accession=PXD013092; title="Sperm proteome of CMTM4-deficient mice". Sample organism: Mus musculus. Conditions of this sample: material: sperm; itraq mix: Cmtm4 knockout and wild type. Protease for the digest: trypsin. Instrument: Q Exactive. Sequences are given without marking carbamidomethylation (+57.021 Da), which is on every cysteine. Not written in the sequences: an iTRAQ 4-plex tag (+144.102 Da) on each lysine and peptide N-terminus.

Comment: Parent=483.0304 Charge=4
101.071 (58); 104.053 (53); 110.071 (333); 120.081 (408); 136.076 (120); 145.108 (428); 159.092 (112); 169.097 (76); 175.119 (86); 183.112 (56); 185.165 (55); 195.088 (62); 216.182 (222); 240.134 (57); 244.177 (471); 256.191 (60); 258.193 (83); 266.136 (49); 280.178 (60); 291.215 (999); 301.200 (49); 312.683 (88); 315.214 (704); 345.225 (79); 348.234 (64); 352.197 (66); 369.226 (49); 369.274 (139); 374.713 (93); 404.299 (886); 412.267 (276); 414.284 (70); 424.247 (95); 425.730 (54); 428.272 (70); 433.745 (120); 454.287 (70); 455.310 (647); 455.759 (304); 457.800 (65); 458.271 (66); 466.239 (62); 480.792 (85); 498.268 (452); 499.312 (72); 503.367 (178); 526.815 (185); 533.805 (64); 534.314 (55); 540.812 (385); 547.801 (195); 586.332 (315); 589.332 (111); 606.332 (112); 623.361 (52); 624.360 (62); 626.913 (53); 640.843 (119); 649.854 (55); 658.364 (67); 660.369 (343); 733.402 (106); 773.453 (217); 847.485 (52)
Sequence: TTIEAIHGLMSQVIK
Confidence: firm, 99%
PTMs: only the fixed ones
Theoretical neutral mass: 1928.1009 Da
Bond coverage: 10 of 14
Protein's organism: Mus musculus
Precursor neutral mass: 1928.092 Da
Residues the ladder does not order: T1-E4, G8-L9
Annotated peaks: [(291.215, "y1"), (404.299, "y2"), (503.367, "y3"), (589.332, "b4"), (660.369, "b5"), (773.453, "b6"), (455.759, "b7++"), (540.812, "b9++"), (606.332, "b10++"), (649.854, "b11++"), (640.843, "b11-H2O++"), (101.071, "Imm-Q"), (104.053, "Imm-M"), (110.071, "Imm-H"), (145.108, "cleaved tag")]